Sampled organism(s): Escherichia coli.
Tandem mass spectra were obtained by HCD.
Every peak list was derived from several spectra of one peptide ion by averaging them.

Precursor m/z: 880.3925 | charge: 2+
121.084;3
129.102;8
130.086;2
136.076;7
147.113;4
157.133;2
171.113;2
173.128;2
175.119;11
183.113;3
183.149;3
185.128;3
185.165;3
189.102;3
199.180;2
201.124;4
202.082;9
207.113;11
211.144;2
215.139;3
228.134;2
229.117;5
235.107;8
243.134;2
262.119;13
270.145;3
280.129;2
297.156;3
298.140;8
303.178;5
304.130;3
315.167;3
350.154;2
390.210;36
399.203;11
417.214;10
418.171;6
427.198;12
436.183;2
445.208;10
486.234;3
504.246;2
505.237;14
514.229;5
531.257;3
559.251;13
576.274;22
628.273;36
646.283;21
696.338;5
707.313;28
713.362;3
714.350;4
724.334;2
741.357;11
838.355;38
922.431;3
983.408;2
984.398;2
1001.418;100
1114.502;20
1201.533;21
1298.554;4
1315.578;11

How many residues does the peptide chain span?
The peptide has 16 residues.

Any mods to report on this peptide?
Yes, it is modified: cyclisation to pyroglutamate on Q1.

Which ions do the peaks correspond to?
y1 175.119 | y3 303.178 | y4 390.210 | y5 505.237 | y6 576.274 | y7 707.313 | y8 838.355 | y9 1001.418 | y10 1114.502 | y11 1201.533 | y12 1315.578 | b3 298.140 | b4 445.208 | b5 559.251 | b6 646.283 | b8 922.431 | y9-H2O 983.408 | y9-NH3 984.398 | y12-NH3 1298.554 | b3-H2O 280.129 | b4-H2O 427.198 | b6-H2O 628.273 | b7-H2O 741.357 | a2 183.113 | a3 270.145 | a4 417.214 | a5 531.257 | internal SI-CO 173.128 | internal SI 201.124 | internal NS 202.082 | internal SF-CO 207.113 | internal SF 235.107 | internal FN 262.119 | internal NSI-H2O 297.156 | internal NSI 315.167 | internal SFNS 436.183 | Imm-Y 136.076

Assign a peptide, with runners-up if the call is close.
1. Q[Gln->pyro-Glu]VSFNSIYMMADSGAR, 99%

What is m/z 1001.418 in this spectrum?
The peak at m/z 1001.418 comes from y9, that is, the last 9 residues (YMMADSGAR), charge 1+.